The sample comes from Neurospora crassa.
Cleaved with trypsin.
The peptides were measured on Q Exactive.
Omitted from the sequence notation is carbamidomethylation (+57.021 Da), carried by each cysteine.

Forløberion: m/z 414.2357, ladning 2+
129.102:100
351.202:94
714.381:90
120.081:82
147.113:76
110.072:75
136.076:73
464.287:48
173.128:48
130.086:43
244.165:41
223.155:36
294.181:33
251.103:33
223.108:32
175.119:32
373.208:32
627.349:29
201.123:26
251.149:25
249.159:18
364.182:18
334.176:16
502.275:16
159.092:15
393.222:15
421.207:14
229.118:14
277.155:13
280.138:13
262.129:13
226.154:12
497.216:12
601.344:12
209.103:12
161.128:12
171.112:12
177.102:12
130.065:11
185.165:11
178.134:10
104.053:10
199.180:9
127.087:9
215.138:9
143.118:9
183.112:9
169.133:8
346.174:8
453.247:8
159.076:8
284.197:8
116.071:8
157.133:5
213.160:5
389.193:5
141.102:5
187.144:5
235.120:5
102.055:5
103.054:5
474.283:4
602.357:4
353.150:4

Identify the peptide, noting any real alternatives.
ISYIGFK, almost certain, 99%

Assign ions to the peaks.
120.081: immonium F, 129.102: y(1)-H2O, 130.086: y(1)-NH3, 136.076: immonium Y, 143.118: internal IG-CO, 147.113: y(1), 171.112: internal IG, 173.128: a(2), 183.112: b(2)-H2O, 201.123: b(2), 223.108: internal SY-CO, 251.103: internal SY, 277.155: y(2)-NH3, 294.181: y(2), 334.176: y(3)-NH3, 346.174: b(3)-H2O, 351.202: y(3), 364.182: b(3), 421.207: internal SYIG, 464.287: y(4), 627.349: y(5), 714.381: y(6)

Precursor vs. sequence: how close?
The deviation from the calculated m/z of 414.2367 is -2.5 ppm.

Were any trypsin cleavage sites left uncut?
None.

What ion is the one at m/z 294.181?
The peak at m/z 294.181 is assigned to y(2), which represents the last 2 residues (FK), charge 1+.